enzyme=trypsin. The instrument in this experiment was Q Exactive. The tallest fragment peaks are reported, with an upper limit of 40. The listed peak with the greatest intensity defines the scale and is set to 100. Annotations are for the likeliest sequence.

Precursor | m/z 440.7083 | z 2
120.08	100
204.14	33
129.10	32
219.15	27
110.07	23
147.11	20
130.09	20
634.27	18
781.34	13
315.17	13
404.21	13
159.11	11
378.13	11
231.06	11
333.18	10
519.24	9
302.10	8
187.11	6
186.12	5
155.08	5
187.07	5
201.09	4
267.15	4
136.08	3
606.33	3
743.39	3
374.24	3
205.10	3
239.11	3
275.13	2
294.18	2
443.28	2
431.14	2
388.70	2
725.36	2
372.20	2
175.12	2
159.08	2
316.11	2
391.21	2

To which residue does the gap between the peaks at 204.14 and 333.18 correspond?
Gap 129.04: glutamate (E), residue mass 129.04.

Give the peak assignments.
147.11 [y1+]; 204.14 [y2+]; 333.18 [y3+]; 404.21 [y4+]; 519.24 [y5+]; 634.27 [y6+]; 781.34 [y7+]; 129.10 [y1-H2O+]; 130.09 [y1-NH3+]; 186.12 [y2-H2O+]; 187.11 [y2-NH3+]; 315.17 [y3-H2O+]; 219.15 [a2+]; 159.08 [internal-DA-CO]; 187.07 [internal-DA]; 201.09 [internal-AE]; 231.06 [internal-DD]; 302.10 [internal-DDA]; 316.11 [internal-DAE]; 378.13 [internal-FDD]; 431.14 [internal-DDAE]; 120.08 [imm(F)]

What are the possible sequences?
VFDDAEGK
How sure: confident

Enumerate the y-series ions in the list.
y1, y2, y3, y4, y5, y6 and y7.